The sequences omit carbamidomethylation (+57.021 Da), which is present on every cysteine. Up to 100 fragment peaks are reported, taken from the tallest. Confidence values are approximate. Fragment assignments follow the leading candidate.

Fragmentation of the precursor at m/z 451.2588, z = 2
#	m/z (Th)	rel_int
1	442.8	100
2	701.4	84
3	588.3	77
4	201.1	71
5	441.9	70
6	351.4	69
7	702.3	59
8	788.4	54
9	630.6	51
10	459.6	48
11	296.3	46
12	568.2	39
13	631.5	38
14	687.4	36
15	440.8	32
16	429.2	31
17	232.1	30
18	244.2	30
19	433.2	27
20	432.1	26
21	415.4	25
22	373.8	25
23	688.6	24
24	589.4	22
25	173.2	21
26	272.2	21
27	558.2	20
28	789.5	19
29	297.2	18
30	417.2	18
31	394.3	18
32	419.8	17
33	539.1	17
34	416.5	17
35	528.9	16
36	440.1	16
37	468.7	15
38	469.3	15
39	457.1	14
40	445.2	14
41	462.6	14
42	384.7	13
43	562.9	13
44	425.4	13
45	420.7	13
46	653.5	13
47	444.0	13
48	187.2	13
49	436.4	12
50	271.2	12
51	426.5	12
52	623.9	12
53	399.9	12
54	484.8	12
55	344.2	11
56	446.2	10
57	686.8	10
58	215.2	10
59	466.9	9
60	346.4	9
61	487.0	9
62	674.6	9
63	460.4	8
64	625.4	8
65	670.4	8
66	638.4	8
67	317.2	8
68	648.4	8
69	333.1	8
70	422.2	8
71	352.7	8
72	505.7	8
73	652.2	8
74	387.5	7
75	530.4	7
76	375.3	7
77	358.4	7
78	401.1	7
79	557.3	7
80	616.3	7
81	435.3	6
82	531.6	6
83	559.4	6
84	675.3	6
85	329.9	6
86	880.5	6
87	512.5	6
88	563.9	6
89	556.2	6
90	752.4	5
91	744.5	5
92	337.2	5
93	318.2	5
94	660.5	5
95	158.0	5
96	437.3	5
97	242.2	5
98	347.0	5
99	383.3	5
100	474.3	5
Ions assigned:
232.1,y2
588.3,y5
701.4,y6
351.4,y6^2+
788.4,y7
201.1,b2
557.3,b5
670.4,b6
158.0,y1-NH3
173.2,a2
441.9,precursor-H2O^2+
589.4,y5 isotope
789.5,y7 isotope
Rank 1: ISIENLGR, 99%
Mods: none
Elemental formula: C38H68N12O13
Mass error: +0.2 ppm
Share of listed intensity explained: 28%
Precursor neutral mass: 900.503 Da
Order not fixed by the main ion series: E4-N5, G7-R8

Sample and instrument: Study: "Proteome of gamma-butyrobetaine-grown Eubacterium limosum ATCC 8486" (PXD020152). The sample was sourced from Eubacterium limosum. Recorded for this sample: strain: ATCC 8486; genome: CP019962.1; material: cells; treatment: gamma-butyrobetaine as growth substrate; dose: 50 mM; medium: defined anaerobic low salt medium. Proteins were subjected to digestion with trypsin. Instrument used: Orbitrap Fusion. The fragment scans are low resolution (about ±0.5 m/z).